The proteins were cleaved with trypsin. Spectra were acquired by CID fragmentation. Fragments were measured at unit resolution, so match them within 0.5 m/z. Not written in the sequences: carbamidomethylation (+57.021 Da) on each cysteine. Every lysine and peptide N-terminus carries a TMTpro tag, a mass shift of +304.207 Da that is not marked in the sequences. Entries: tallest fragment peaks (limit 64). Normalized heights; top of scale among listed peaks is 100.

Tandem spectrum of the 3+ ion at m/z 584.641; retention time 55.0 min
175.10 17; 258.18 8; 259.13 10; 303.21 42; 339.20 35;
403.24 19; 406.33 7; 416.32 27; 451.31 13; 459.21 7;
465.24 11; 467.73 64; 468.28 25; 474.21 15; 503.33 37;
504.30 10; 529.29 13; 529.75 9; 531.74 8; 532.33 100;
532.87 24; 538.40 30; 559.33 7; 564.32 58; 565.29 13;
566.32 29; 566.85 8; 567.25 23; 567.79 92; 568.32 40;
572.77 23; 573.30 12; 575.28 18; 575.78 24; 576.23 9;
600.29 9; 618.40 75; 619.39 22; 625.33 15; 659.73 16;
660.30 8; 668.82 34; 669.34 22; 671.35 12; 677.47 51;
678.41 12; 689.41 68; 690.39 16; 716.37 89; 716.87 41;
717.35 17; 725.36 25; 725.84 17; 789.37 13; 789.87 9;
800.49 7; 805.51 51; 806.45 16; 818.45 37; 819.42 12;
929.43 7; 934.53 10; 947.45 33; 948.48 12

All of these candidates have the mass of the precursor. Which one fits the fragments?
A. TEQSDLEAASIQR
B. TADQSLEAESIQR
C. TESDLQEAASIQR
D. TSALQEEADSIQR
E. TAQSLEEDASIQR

D

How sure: 99%
Explained peaks: 175.10 is y1 | 303.21 is y2 | 406.33 is b1 | 416.32 is y3 | 465.24 is a2 or y8-H2O^2 | 467.73 is b6^2 | 474.21 is y8^2 | 503.33 is y4 | 504.30 is y4 13C | 532.33 is b7^2 | 538.40 is y9^2 | 564.32 is b3 | 565.29 is b3 13C | 567.79 is b8^2 | 618.40 is y5 | 619.39 is y5 13C | 625.33 is b9^2 | 668.82 is b10^2 | 671.35 is y6-H2O | 677.47 is b4 | 678.41 is b4 13C | 689.41 is y6 | 690.39 is y6 13C | 716.37 is b11-H2O^2 | 725.36 is b11^2 | 789.37 is b12^2 | 800.49 is y7-H2O | 805.51 is b5 | 806.45 is b5 13C | 818.45 is y7 | 819.42 is y7 13C | 929.43 is y8-H2O | 934.53 is b6 | 947.45 is y8 | 948.48 is y8 13C